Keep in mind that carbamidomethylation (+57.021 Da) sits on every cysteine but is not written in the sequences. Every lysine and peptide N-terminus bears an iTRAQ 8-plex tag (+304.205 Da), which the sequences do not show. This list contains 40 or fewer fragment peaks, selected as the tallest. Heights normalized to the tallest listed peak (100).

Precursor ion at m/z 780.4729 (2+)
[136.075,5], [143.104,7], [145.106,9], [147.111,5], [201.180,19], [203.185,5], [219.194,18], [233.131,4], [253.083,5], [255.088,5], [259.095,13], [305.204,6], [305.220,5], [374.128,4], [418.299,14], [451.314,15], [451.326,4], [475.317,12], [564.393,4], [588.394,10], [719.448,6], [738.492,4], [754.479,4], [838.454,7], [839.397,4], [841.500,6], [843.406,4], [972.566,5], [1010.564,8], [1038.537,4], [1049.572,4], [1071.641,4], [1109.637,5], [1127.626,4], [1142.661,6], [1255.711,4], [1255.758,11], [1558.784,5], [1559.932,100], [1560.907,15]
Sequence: LGLMSGFVK
How sure: 99%
Elemental formula: C58[13C]14H122N16[15N]2O17S | Calculated monoisotopic mass: 1558.9366 Da | Precursor mass error: -3.5 ppm | Bond coverage: 7 of 8 | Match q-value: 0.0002
Peak labels:
451.314: y1
418.299: b1
475.317: b2
588.394: b3
1010.564: b7
719.448: b4
1142.661: y8
841.500: y5
972.566: y6
1109.637: b8
754.479: y4

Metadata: Sample from Arachis hypogaea. Recorded for this sample: run type: fraction series; material: shell; extract: high-pH reversed-phase peptide fraction; itraq channels: mixed treatment conditions. Protease used: trypsin. The instrument used was TripleTOF 5600.